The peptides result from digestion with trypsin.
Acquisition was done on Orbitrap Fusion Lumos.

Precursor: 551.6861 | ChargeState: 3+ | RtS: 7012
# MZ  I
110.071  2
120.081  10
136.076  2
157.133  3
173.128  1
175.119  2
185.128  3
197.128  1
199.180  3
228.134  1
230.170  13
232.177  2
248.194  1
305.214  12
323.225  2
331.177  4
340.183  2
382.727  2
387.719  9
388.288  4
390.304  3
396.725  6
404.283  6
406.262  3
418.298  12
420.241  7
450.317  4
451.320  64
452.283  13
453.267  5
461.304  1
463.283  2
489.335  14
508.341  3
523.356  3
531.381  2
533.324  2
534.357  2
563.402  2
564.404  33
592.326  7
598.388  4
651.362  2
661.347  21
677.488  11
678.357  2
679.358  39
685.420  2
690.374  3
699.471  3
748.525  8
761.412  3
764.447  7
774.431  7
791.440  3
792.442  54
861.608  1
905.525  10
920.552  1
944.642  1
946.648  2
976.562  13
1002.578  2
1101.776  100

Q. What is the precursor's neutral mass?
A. Taking the proton mass 1.00728 off the m/z and then multiplying by 3 gives 1652.036 Da.

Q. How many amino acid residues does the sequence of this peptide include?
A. Its length is 10 residues.

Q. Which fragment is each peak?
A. 451.320 (y1 +K(+304.21)) | 564.404 (y2 +L) | 677.488 (y3 +L) | 748.525 (y4 +A) | 861.608 (y5 +L) | 406.262 (b1 +(+304.21)-T) | 463.283 (b2 +G) | 592.326 (b3 +E) | 679.358 (b4 +S) | 792.442 (b5 +I) | 905.525 (b6 +L) | 976.562 (b7 +A) | 661.347 (b4-H2O) | 774.431 (b5-H2O) | 651.362 (a4) | 764.447 (a5) | 157.133 (LA-CO internal) | 185.128 (LA internal) | 305.214 (whole tag)

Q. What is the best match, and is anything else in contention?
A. {"(+304.21)-TGESILALLK(+304.21)": "confident, 99%"}

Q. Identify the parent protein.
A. Dol-P-Man:Man(5)GlcNAc(2)-PP-Dol alpha-1,3-mannosyltransferase (Alg3, Q8K2A8), residues 312 to 321.

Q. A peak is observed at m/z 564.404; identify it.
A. The peak at m/z 564.404 is the ion y2, which here means the last 2 residues (LK), charge 1+.

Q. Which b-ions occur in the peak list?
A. b1, b2, b3, b4, b5, b6 and b7.

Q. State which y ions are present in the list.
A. y1, y2, y3, y4 and y5.